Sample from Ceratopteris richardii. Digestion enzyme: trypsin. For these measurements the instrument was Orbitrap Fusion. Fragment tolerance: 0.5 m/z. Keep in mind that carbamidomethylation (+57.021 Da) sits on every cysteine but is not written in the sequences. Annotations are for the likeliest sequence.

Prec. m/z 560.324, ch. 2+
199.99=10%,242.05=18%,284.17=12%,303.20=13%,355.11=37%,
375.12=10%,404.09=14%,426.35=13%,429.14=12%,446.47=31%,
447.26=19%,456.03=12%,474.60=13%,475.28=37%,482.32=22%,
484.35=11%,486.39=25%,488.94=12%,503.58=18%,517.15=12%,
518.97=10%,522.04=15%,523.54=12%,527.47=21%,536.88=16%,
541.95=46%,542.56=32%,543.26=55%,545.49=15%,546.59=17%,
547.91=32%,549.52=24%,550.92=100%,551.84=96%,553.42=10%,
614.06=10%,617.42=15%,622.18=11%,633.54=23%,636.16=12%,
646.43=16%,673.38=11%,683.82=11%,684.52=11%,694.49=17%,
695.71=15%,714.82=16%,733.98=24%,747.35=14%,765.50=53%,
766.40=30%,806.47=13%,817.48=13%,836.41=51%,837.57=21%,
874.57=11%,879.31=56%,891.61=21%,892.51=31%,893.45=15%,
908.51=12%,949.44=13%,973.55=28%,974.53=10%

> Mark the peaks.
b3+ (284.17), y3+ (303.20), b4+ (355.11), b5+ (426.35), y9++ (475.28), precursor-H2O++ (550.92), y6+ (694.49), y7-H2O+ (747.35), y7+ (765.50), y7+ M+1 (766.40), b8+ (817.48), y8+ (836.41), y8+ M+1 (837.57), b9+ (874.57), y9+ (949.44), b10+ (973.55), b10+ M+1 (974.53)

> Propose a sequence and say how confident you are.
GLIAAEYVGVK (99%)